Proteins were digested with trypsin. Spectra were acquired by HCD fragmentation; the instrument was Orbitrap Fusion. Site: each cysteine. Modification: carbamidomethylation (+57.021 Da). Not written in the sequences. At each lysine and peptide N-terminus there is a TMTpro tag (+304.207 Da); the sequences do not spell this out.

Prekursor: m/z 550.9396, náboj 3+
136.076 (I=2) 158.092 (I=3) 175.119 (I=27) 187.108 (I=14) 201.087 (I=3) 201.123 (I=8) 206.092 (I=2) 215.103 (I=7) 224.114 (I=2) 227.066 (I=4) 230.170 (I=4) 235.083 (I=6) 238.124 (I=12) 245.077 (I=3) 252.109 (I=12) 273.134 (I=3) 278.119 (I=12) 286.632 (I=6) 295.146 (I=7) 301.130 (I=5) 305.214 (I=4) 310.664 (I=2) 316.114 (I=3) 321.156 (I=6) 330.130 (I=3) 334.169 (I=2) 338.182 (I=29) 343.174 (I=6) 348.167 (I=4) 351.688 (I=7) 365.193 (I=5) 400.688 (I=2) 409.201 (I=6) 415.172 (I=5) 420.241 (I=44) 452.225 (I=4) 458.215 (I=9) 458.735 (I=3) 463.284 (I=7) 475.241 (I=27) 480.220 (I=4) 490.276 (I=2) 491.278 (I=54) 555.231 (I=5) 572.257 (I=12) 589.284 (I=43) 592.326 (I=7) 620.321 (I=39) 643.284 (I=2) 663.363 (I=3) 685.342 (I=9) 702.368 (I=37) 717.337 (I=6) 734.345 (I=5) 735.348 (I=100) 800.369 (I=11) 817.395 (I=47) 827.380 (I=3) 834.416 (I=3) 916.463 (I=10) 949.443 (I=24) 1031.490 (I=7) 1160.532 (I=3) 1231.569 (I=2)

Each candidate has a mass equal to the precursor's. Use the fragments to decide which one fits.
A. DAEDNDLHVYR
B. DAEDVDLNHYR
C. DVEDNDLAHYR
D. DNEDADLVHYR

B.

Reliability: 0.99
Peak identities:
136.08	Y immonium
158.09	y1-NH3
175.12	y1
187.11	int. DV-CO
201.09	int. AE
215.10	int. DV
224.11	int. NH-CO
227.07	int. ED-H2O
238.12	y3++
245.08	int. ED
252.11	int. NH
273.13	int. HY-CO
286.63	y4-NH3++
295.15	y4++
301.13	int. HY
305.21	cleaved tag
316.11	int. AED
321.16	y2-NH3
330.13	int. DVD
338.18	y2
343.17	y5-NH3++
351.69	y5++
365.19	int. LNH
400.69	y6-NH3++
409.20	y6++
415.17	int. NHY
420.24	b1
458.22	y3-NH3
458.74	y7++
463.28	a2
475.24	y3
480.22	int. DLNH
491.28	b2
572.26	y4-NH3
589.28	y4
592.33	a3
620.32	b3
685.34	y5-NH3
702.37	y5
717.34	b4-H2O
735.35	b4
800.37	y6-NH3
817.40	y6
834.42	b5
916.46	y7
949.44	b6
1031.49	y8
1160.53	y9
1231.57	y10